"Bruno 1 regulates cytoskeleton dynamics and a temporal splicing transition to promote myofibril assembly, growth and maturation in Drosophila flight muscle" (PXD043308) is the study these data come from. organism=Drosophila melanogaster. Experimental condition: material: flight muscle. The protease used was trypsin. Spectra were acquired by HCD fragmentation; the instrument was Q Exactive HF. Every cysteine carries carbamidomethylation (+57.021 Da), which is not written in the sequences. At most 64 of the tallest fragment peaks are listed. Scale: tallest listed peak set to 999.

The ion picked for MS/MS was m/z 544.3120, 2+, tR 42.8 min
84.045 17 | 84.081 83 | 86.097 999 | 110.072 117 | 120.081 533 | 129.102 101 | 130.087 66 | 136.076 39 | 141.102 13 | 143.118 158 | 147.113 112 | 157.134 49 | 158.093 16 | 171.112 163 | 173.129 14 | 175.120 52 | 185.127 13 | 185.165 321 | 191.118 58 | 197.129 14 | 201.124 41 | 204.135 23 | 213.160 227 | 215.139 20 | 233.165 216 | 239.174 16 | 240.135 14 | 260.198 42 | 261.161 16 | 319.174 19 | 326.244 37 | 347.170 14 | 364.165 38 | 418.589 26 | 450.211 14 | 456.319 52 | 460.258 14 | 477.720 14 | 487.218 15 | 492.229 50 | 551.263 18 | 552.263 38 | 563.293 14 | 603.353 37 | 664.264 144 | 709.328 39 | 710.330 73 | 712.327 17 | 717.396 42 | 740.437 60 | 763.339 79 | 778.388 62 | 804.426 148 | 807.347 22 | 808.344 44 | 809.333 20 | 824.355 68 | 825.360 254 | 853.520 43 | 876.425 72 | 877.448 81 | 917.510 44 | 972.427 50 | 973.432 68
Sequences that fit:
1. VALSNM(ox)PVIK: 99%
Chemical formula: C48H86N12O14S; Matched intensity: 38%; Bonds covered: 7 of 9; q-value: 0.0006; Precursor neutral mass: 1086.609 Da; Order taken from the database: V1-A2, P7-V8
What each peak is: 86.097 is L/I immonium, 171.112 is b2, 143.118 is a2, 804.426 is y7, 147.113 is y1, 129.102 is y1-H2O, 84.081 is K-NH3 immonium, 130.087 is y1-NH3, 456.319 is y4, 917.510 is y8, 717.396 is y6, 260.198 is y2, 603.353 is y5, 712.327 is b7-NH3